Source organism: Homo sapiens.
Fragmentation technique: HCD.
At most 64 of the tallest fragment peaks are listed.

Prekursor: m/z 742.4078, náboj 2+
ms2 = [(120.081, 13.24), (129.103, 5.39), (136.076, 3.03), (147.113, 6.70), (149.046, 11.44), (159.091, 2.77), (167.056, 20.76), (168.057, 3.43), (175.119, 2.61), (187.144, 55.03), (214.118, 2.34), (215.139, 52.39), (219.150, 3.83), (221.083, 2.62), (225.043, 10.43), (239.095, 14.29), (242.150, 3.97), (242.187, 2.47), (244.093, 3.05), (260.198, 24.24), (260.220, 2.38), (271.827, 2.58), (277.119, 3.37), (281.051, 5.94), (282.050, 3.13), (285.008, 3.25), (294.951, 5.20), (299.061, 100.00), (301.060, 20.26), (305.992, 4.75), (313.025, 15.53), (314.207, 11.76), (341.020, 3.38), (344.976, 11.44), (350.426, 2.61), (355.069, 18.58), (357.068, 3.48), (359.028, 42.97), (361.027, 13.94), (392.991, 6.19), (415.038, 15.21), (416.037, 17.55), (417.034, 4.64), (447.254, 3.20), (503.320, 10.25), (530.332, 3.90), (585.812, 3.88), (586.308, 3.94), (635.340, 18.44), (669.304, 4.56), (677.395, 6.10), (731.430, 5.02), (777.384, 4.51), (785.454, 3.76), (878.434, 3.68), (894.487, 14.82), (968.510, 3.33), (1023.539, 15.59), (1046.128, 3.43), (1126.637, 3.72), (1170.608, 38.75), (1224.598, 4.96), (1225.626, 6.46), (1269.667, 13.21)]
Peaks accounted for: 147.113 [y1], 260.198 [y2], 503.320 [y4], 731.430 [y6], 894.487 [y7], 1023.539 [y8], 1170.608 [y9], 585.812 [y9^2], 1269.667 [y10], 635.340 [y10^2], 215.139 [b2], 314.207 [b3], 1224.598 [b10], 129.103 [y1-H2O], 242.187 [y2-H2O], 187.144 [a2], 120.081 [Imm-F], 136.076 [Imm-Y], 586.308 [y9^2 13C]
Rank 1: TLVFEYLDKDLK, probability 99%
Mods: none; Chemical formula: C70H110N14O21; Mass error: +2.7 ppm; Share of listed intensity explained: 41%; Measured neutral mass: 1482.801 Da